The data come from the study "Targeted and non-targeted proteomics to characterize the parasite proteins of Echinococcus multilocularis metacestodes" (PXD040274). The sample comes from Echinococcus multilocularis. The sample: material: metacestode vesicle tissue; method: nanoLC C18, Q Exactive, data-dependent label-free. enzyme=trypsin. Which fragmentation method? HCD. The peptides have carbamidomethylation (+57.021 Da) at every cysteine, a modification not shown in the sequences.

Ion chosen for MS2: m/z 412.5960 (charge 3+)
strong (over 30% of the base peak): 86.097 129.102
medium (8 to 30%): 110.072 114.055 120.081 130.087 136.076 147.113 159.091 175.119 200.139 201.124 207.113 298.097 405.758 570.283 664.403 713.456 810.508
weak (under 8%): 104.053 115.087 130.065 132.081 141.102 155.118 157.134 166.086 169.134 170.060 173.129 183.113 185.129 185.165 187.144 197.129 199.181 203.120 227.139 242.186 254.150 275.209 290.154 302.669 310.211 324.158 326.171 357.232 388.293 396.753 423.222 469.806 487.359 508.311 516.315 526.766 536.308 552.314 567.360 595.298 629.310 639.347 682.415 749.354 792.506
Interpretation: [Acetyl]-ALAKPPEVLKK
Estimated probability: 0.99
Not ruled out: none found
Molecular formula: C58H102N14O15
Monoisotopic mass: 1234.7649 Da
Error: +1.0 ppm
Bonds covered: 9 of 10
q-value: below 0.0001
Marked peaks:
86.097,imm(L/I)
114.055,b1
129.102,y1-H2O
130.087,y1-NH3
147.113,y1
227.139,b2
275.209,y2
324.158,int(PPE)
326.171,int(PEV)
357.232,y6++
388.293,y3
396.753,y7-H2O++
405.758,y7++
423.222,int(PPEV)
469.806,y8++
487.359,y4
536.308,int(PPEVL)
664.403,int(PPEVLK)
713.456,y6
792.506,y7-H2O
810.508,y7